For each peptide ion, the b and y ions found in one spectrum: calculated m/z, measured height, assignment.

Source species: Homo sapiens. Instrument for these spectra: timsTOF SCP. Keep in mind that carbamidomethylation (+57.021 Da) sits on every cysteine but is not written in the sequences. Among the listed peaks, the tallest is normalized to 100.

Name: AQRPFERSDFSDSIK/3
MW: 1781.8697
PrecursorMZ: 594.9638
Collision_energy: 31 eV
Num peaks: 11
347.229 46 y3
356.204 23 b3
544.268 63 b9^2+
549.288 100 y5
592.283 23 y10^2+
600.325 64 b5
696.356 21 y6
718.831 65 b12^2+
762.347 71 b13^2+
818.889 88 b14^2+
1183.559 10 y10

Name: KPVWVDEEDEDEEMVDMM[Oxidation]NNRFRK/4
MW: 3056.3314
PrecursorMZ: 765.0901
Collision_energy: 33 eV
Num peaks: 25
325.223 61 b3
363.203 80 b6^2+
417.738 96 y6^2+
450.282 65 y3
492.245 84 b8^2+
511.303 42 b4
549.759 82 b9^2+
556.776 74 y8^2+
610.371 43 b5
614.280 82 b10^2+
614.290 93 y9^2+
663.824 60 y10^2+
725.398 52 b6
729.344 62 y11^2+
736.315 85 b12^2+
793.865 98 y12^2+
854.441 15 b7
858.387 100 y13^2+
915.891 36 b15^2+
915.900 69 y14^2+
981.505 38 y7
983.483 28 b8
1037.935 64 y16^2+
1098.510 48 b9
1227.572 39 y9

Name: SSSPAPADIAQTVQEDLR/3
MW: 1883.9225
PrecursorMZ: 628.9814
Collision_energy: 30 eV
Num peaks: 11
288.203 58 y2
494.757 71 y8^2+
530.275 100 y9^2+
532.273 46 y4
660.331 50 y5
713.310 36 b8
728.376 56 y13^2+
759.400 60 y6
826.394 16 b9
860.447 41 y7
988.506 58 y8

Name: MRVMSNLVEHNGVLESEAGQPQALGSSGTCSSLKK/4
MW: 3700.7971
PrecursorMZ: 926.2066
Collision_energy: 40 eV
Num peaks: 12
416.712 70 b7^2+
599.297 60 b10^2+
734.363 89 b13^2+
760.891 19 y15^2+
790.905 83 b14^2+
855.427 57 b15^2+
967.488 7 y9
998.983 100 b18^2+
1091.523 80 b20^2+
1111.541 15 y11
1118.050 61 y22^2+
1296.139 64 b24^2+

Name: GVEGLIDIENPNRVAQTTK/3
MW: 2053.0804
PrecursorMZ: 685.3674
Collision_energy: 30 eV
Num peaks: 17
286.140 85 b3
343.161 45 b4
456.245 93 b5
477.267 45 y4
548.304 44 y5
569.329 50 b6
629.331 81 y11^2+
684.356 55 b7
685.873 69 y12^2+
704.365 65 b13^2+
743.386 64 y13^2+
797.440 43 b8
799.928 61 y14^2+
856.471 58 y15^2+
884.981 100 y16^2+
949.503 64 y17^2+
1014.569 30 y9

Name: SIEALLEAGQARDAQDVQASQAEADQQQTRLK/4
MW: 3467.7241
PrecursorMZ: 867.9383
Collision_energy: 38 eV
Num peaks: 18
330.166 93 b3
401.203 100 b4
451.264 58 y7^2+
514.287 51 b5
627.371 31 b6
644.336 16 y11^2+
751.882 32 y13^2+
827.451 25 b8
851.429 46 y15^2+
884.472 20 b9
900.964 37 y16^2+
948.477 44 b18^2+
958.477 37 y17^2+
1012.531 27 b10
1016.548 22 y8
1022.506 56 y18^2+
1083.568 20 b11
1115.538 39 y20^2+

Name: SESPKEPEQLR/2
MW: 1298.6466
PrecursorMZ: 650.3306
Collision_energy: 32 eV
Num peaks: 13
217.082 35 b2
304.114 35 b3
401.167 32 b4
416.262 44 y3
529.262 28 b5
545.304 39 y4
642.357 100 y5
658.304 29 b6
771.400 38 y6
884.400 36 b8
899.495 39 y7
996.547 32 y8
1083.579 16 y9

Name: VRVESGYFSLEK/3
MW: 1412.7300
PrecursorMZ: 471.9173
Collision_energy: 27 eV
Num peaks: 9
476.271 97 y4
484.288 80 b4
623.340 68 y5
628.341 100 b6
657.838 9 y11^2+
786.403 30 y6
791.405 52 b7
843.425 35 y7
930.457 56 y8

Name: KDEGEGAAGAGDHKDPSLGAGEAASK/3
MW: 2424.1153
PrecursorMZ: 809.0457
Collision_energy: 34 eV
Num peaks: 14
244.129 69 b2
376.219 53 y4
430.193 44 b4
494.259 78 y11^2+
559.236 51 b5
562.283 81 y6
598.252 52 b13^2+
662.300 100 b14^2+
690.342 60 y8
719.813 7 b15^2+
886.390 42 b10
987.511 72 y11
1058.438 47 b12
1102.537 29 y12

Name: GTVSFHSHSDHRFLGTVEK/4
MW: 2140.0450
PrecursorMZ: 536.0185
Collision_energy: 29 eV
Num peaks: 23
258.145 6 b3
276.155 19 y2
345.177 30 b4
375.224 28 y3
475.277 27 y8^2+
476.271 30 y4
492.245 15 b5
528.231 36 b10^2+
533.293 29 y5
543.806 100 y9^2+
629.304 75 b6
644.836 18 y11^2+
646.377 13 y6
713.365 34 y12^2+
748.345 33 b13^2+
756.881 41 y13^2+
793.445 15 y7
804.887 35 b14^2+
825.411 15 y14^2+
833.398 30 b15^2+
853.395 30 b8
898.945 17 y15^2+
949.547 26 y8

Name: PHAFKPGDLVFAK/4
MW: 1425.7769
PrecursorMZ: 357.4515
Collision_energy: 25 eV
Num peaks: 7
235.119 100 b2
306.156 47 b3
365.218 67 y3
453.224 62 b4
464.287 57 y4
581.319 55 b5
735.394 47 b7

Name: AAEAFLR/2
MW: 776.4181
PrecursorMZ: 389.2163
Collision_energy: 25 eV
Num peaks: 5
272.124 76 b3
435.271 32 y3
506.309 100 y4
635.351 82 y5
706.388 46 y6